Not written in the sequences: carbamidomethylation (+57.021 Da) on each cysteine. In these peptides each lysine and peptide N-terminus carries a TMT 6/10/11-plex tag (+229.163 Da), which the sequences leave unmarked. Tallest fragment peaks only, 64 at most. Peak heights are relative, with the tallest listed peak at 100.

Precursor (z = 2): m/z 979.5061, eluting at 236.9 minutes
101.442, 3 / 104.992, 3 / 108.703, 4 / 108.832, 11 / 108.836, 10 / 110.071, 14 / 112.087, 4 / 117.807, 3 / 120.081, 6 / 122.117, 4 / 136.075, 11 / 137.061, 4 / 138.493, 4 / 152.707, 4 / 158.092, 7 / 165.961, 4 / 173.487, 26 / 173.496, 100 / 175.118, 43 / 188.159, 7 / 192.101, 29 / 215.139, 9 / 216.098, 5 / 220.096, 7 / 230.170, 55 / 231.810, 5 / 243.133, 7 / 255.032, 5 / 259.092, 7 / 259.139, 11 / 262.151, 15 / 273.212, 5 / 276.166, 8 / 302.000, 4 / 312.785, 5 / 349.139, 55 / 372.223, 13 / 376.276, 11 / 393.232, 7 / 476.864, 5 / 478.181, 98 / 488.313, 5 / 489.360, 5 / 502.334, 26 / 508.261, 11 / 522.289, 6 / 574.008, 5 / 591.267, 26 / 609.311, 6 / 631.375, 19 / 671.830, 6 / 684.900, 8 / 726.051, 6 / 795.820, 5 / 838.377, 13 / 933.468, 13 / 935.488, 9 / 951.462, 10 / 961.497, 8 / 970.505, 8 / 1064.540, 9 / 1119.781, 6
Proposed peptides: {"YDGGSEIINYILESR": "99%"}
PTMs: only the fixed ones
Monoisotopic mass: 1956.9996 Da
Explained intensity: 23%
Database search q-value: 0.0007
Measured neutral mass: 1956.998 Da
Stretches of unproven order: G3-E6, N9-E13
Identified fragments: 175.118 = y1 | 262.151 = y2 | 393.232 = b1 | 508.261 = b2 | 838.377 = b6 | 951.462 = b7 | 1064.540 = b8 | 158.092 = y1-NH3 | 970.505 = parent-H2O^2 | 112.087 = imm R-NH3 | 136.075 = imm Y | 230.170 = whole tag

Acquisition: Sample species: Sus scrofa domesticus. The study asks how low cumulative doses of doxorubicin affect the myocardium of pigs with pre-existing left ventricular pressure overload from aortic banding. Sixteen pigs were split into control, doxorubicin, banding and banding plus doxorubicin groups, and the heart tissue was analysed by TMT10plex quantitative proteomics, with groups mixed within each multiplex run. Proteolytic enzyme: trypsin. For these measurements the instrument was Orbitrap Fusion and fragmentation was done by HCD.